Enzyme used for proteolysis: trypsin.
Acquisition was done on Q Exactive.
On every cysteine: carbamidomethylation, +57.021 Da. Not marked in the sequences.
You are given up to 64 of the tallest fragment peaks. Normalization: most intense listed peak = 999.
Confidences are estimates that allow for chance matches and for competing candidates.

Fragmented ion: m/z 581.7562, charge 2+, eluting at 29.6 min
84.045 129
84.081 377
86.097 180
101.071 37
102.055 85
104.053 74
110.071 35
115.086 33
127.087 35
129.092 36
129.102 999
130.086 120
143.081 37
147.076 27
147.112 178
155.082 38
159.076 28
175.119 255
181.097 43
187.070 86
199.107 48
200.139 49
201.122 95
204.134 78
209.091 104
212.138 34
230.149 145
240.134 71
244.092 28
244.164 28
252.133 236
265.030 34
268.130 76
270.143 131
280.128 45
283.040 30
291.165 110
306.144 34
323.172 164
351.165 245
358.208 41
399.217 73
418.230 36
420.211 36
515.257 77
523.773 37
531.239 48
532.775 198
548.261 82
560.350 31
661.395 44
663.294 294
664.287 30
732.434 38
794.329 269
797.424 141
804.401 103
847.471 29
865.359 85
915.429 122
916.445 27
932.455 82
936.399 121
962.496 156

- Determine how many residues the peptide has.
  Its length is 11 residues.

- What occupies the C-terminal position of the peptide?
  Lysine, K.

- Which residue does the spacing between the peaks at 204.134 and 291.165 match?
  Delta = 87.031; match: serine (S) (residue mass 87.032).

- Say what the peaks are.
  147.112 -> y1, 204.134 -> y2, 291.165 -> y3, 420.211 -> y4, 548.261 -> y5, 663.294 -> y6, 794.329 -> y7, 865.359 -> y8, 936.399 -> y9, 129.102 -> y1-H2O, 130.086 -> y1-NH3, 531.239 -> y5-NH3, 209.091 -> b2-H2O, 280.128 -> b3-H2O, 351.165 -> b4-H2O, 102.055 -> a1, 199.107 -> a2, 270.143 -> a3, 240.134 -> int. PAA, 84.045 -> imm(E-H2O), 84.081 -> imm(K-NH3), 101.071 -> imm(Q), 104.053 -> imm(M)

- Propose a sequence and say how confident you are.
  EPAAMDQESGK [0.99]